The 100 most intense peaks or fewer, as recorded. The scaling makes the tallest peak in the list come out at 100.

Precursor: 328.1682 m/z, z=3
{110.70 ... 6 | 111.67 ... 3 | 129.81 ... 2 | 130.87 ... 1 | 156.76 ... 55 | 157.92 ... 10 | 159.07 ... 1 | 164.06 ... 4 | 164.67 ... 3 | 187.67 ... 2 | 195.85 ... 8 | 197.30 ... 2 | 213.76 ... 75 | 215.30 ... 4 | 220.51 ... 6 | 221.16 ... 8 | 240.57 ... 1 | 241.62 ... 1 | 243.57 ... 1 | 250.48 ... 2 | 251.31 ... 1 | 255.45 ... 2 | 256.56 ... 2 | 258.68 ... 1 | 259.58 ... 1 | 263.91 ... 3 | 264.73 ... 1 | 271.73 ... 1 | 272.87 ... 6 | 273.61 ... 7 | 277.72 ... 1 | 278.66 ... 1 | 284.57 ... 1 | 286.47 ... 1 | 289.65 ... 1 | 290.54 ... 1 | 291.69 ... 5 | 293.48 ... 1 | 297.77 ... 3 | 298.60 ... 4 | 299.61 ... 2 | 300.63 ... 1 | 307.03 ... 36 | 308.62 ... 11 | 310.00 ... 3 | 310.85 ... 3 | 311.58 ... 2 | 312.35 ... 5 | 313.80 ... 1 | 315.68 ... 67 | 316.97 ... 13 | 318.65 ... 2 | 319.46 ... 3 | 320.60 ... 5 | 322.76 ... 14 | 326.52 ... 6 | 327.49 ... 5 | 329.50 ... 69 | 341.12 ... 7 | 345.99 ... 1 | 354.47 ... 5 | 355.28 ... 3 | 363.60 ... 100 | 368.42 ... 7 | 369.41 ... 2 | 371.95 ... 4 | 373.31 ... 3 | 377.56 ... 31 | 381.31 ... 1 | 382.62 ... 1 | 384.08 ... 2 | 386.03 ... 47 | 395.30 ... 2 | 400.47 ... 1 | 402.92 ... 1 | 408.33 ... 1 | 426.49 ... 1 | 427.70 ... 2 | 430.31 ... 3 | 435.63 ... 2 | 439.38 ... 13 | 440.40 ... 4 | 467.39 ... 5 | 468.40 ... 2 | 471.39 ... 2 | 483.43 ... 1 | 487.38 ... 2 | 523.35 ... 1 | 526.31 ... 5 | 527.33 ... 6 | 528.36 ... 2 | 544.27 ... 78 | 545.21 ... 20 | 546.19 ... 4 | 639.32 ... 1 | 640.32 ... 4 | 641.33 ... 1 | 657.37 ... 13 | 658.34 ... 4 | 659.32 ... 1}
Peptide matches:
- KEDGNILGH (confident)
Mods: none
Formula: C41H67N13O15
Intensity explained: 32%
Bond coverage: 6 of 8
From protein: Green fluorescent protein (GFP, P42212)
Location: 131-139
Species: Aequorea victoria
Order not shown by the fragments: K1-E2, G8-H9
Assignments: y7²⁺ at 363.60 | b3 at 373.31 | b7²⁺ at 386.03 | b4 at 430.31 | y4 at 439.38 | y4 isotope at 440.40 | b5 at 544.27 | b5 isotope at 545.21 | b6 at 657.37 | b6 isotope at 658.34

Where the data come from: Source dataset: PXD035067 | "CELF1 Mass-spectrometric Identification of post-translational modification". The sample was prepared from Homo sapiens. Conditions of this sample: strain: MCF-10A; material: cells, GFP-CELF1 immunoprecipitate gel band; genotype: overexpression of GFP-tagged wild-type CELF1; extract: chymotrypsin digest. enzyme=chymotrypsin. Spectra from Orbitrap Fusion Lumos, fragmentation method CID. The fragment scans are low resolution (about ±0.5 m/z).